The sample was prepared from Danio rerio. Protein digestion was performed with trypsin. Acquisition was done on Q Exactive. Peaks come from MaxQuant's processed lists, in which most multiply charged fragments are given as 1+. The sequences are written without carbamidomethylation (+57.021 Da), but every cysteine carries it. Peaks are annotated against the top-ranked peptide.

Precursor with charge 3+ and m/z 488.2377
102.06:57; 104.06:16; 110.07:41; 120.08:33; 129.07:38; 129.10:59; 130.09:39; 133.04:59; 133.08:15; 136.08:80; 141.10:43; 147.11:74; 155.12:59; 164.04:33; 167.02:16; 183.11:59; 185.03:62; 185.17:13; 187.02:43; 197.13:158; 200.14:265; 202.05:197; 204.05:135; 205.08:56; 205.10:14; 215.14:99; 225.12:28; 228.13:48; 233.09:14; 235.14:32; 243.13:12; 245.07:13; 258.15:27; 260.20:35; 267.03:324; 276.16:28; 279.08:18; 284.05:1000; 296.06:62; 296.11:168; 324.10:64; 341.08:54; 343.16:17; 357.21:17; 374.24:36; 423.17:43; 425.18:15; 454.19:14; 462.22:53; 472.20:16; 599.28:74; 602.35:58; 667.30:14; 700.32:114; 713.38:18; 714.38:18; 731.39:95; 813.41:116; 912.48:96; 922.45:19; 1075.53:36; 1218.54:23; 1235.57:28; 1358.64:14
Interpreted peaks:
mz,ion
200.14,a2
813.41,y7
700.32,y6
912.48,y8
136.08,immonium Y
147.11,y1
599.28,y5
133.04,immonium C(cam)
129.10,y1-18
102.06,immonium E
462.22,y4
228.13,b2
423.17,int(CYV)
110.07,immonium H
130.09,y1-17
1075.53,y9
1235.57,y10
276.16,y2
258.15,y2-18
1218.54,y10-17
425.18,int(THGE)
Best match: NICYVITHGEEK (almost certain, 99%)
Mods: only the fixed ones; Chemical formula: C63H99N17O21S; Precursor mass error: -0.6 ppm; Explained intensity: 30%; Backbone bonds with an ion: 9 of 11; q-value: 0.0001